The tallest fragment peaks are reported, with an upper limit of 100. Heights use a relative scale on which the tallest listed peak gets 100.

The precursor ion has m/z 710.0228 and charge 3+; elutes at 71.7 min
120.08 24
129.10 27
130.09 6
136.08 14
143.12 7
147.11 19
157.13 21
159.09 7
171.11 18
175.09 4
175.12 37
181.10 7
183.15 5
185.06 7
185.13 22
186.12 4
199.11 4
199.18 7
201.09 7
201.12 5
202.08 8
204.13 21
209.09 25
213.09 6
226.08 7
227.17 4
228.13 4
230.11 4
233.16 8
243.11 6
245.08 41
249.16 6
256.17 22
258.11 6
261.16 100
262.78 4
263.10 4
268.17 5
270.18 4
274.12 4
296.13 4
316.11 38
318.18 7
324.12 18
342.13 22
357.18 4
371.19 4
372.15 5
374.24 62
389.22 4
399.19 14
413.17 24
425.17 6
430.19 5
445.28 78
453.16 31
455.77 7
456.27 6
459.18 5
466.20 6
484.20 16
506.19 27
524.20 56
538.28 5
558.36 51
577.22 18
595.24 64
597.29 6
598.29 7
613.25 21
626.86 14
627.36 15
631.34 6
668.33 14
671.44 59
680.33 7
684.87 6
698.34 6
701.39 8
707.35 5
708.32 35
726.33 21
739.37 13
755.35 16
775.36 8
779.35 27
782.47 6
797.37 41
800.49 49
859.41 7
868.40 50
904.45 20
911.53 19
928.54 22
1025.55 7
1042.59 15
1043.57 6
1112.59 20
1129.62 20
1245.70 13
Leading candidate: EPDEAALAAMSNQELLALGGK
Match probability: 99%
Chemical formula: C90H150N24O33S
Intensity explained: 76%
Cleavages seen: 16 of 20
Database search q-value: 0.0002
Observed mass: 2127.047 Da
Fragment matches:
y1-H2O: 129.10
y1-NH3: 130.09
internal-LG-CO: 143.12
y1: 147.11
internal-AL-CO: 157.13
internal-LG: 171.11
internal-AL: 185.13
y2-H2O: 186.12
a2: 199.11
internal-LL-CO: 199.18
internal-EA: 201.09
internal-SN: 202.08
y2: 204.13
b2-H2O: 209.09
internal-PD: 213.09
internal-LL: 227.17
internal-LGG: 228.13
internal-QE-CO: 230.11
internal-NQ: 243.11
internal-DE: 245.08
internal-AAL: 256.17
internal-QE: 258.11
y3: 261.16
internal-AAM: 274.12
internal-DEA: 316.11
b3-H2O: 324.12
b3: 342.13
internal-QEL: 371.19
internal-NQE: 372.15
y4: 374.24
internal-PDEA: 413.17
y5: 445.28
b4-H2O: 453.16
y9-H2O++: 455.77
y9-NH3++: 456.27
internal-SNQE: 459.18
internal-PDEAA: 484.20
b5-H2O: 524.20
y6: 558.36
b6-H2O: 595.24
internal-PDEAAL: 597.29
b6: 613.25
y7: 671.44
a7: 698.34
b7-H2O: 708.32
b7: 726.33
b8-H2O: 779.35
y8-H2O: 782.47
b8: 797.37
y8: 800.49
b9: 868.40
y9-NH3: 911.53
y9: 928.54
y10-NH3: 1025.55
y10: 1042.59
y11-NH3: 1112.59
y11: 1129.62

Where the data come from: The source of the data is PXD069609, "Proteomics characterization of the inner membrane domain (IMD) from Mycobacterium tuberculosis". Organism: Mycobacterium tuberculosis TBR27. Protein digestion was performed with trypsin. Data were collected on Q Exactive.